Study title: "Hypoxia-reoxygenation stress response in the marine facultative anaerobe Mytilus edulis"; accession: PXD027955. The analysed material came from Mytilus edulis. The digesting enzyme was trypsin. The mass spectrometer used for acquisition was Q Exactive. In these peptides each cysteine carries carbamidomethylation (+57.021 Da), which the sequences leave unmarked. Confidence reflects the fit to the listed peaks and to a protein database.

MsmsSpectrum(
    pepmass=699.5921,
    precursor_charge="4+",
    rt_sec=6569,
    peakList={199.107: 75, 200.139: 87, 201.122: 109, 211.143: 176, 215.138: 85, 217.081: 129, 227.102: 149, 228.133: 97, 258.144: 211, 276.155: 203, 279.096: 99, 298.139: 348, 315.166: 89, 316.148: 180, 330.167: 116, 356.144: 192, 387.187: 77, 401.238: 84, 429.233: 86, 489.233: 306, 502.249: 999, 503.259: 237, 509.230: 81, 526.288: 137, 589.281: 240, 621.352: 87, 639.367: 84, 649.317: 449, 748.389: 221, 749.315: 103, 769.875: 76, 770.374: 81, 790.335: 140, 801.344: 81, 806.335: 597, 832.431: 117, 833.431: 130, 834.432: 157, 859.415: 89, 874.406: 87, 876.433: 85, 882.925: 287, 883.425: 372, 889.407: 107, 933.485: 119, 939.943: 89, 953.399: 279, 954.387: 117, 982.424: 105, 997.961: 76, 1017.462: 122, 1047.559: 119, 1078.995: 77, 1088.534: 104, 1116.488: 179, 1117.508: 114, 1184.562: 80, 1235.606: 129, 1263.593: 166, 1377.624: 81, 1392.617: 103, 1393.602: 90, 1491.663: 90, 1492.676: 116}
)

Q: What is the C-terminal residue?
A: The residue is lysine (K).

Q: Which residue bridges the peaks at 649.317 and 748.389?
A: gap=99.072; residue=valine (V); residue mass=99.068

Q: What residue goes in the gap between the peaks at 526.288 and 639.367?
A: The gap amounts to 113.079; the matching residue is leucine or isoleucine (L/I) at residue mass 113.084.

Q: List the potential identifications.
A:
1) VSELPIYDNPEDRYEVQVFPEEK, very strong, 99%

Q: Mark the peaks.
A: 258.144: y2-H2O, 276.155: y2, 298.139: b3-H2O, 316.148: b3, 330.167: int(SEL), 356.144: int(PEE), 387.187: y3-H2O, 401.238: a4, 429.233: b4, 489.233: int(PIYD), 502.249: y4, 526.288: b5, 621.352: b6-H2O, 639.367: b6, 649.317: y5, 748.389: y6, 769.875: y12²⁺, 770.374: y12²⁺ iso1, 790.335: int(PEDRYE), 859.415: y7-NH3, 874.406: y14-NH3²⁺, 876.433: y7, 882.925: y14²⁺, 883.425: y14²⁺ iso1, 939.943: y15²⁺, 1078.995: y17²⁺

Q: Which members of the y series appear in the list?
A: y2, y4, y5, y6, y7, y12, y14, y15 and y17.

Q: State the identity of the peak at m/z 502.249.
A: What appears at m/z 502.249 is y4, namely the last 4 residues (PEEK), charge 1+.